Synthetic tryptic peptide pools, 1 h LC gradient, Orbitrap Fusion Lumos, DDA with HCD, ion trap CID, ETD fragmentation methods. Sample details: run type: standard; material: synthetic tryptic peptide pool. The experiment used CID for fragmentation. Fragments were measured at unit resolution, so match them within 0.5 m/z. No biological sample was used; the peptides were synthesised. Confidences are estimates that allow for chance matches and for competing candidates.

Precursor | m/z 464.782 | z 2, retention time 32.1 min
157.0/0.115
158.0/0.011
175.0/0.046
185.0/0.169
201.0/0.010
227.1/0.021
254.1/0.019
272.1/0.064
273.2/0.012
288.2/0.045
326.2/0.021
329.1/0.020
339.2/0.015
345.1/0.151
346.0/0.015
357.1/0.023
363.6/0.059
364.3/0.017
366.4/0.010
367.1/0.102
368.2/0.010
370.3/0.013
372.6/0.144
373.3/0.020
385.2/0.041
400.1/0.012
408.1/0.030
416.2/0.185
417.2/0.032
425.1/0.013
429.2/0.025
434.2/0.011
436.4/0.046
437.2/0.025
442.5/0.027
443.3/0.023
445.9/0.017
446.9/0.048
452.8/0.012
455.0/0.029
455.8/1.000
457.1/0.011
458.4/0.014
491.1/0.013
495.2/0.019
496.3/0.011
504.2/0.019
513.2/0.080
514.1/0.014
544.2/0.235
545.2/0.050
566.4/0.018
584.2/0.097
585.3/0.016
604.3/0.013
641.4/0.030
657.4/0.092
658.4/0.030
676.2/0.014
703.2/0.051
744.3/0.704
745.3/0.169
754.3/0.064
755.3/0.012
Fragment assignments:
* 175.0 = y(1) +R
* 288.2 = y(2) +L
* 345.1 = y(3) +G
* 416.2 = y(4) +A
* 544.2 = y(5) +Q
* 657.4 = y(6) +L
* 744.3 = y(7) +S
* 372.6 = y(7)++
* 429.2 = y(8)++ +L
* 185.0 = b(2) +AL
* 272.1 = b(3) +S
* 385.2 = b(4) +L
* 513.2 = b(5) +Q
* 584.2 = b(6) +A
* 754.3 = b(8) +GL
* 367.1 = b(4)-H2O
* 357.1 = a(4)
* 157.0 = a(2) or y(1)-H2O
* 455.8 = p-H2O++
* 368.2 = b(4)-H2O isotope
* 417.2 = y(4) isotope
* 514.1 = b(5) isotope
* 545.2 = y(5) isotope
* 585.3 = b(6) isotope
* 658.4 = y(6) isotope
* 745.3 = y(7) isotope
* 755.3 = b(8) isotope
Best hit: ALSLQAGLR [confident, 99%]
Calculated monoisotopic mass: 927.5502 Da | Explained intensity: 83% | Bond coverage: 8 of 8